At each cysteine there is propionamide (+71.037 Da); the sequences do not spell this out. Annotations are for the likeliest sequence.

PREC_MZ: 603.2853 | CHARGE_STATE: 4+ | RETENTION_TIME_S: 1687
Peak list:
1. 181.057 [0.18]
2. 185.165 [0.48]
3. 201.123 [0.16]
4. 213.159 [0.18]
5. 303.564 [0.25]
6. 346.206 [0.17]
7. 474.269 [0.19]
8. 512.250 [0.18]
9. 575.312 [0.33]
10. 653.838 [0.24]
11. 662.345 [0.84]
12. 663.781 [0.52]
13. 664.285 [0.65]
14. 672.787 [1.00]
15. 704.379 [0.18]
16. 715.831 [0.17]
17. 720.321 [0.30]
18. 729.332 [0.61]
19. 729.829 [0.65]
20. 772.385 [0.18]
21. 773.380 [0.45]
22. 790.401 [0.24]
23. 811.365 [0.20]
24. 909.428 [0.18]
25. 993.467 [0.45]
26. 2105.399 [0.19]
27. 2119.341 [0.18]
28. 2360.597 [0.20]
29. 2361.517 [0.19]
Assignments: 346.21: y4 | 474.27: y5 +Q | 575.31: y6 +T | 662.35: y7 +S | 790.40: y8 +Q | 672.79: b12 2+ | 729.33: b13 2+ +I | 201.12: y2-NH3 | 773.38: y8-NH3 | 909.43: b9-H2O | 663.78: b12-H2O 2+ | 664.29: b12-NH3 2+ | 720.32: b13-H2O 2+ | 729.83: b13 2+ isotope
Proposed sequence: EAGHQGPLHQCDIYQSTQAGAK (90%)
Formula: C101H156N32O35S; Calculated mass: 2409.1132 Da; Error: -0.4 ppm; Matched intensity: 65%; Cleavages seen: 7 of 21; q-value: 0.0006; Protein match: Angiotensin-converting enzyme (ACE, P12820); Location: 547-568; Organism: Bos taurus; Measured neutral mass: 2409.112 Da

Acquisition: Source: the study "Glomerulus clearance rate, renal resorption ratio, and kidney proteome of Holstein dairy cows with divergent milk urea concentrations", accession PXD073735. The sample was sourced from Bos taurus. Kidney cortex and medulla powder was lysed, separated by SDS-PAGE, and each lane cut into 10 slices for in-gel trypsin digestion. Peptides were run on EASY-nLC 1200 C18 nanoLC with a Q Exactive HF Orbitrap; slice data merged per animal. The sample: strain: German Holstein; material: kidney cortex and medulla; medium: total mixed ration, 15% crude protein. Proteolytic enzyme: trypsin. Instrument for these spectra: Q Exactive HF.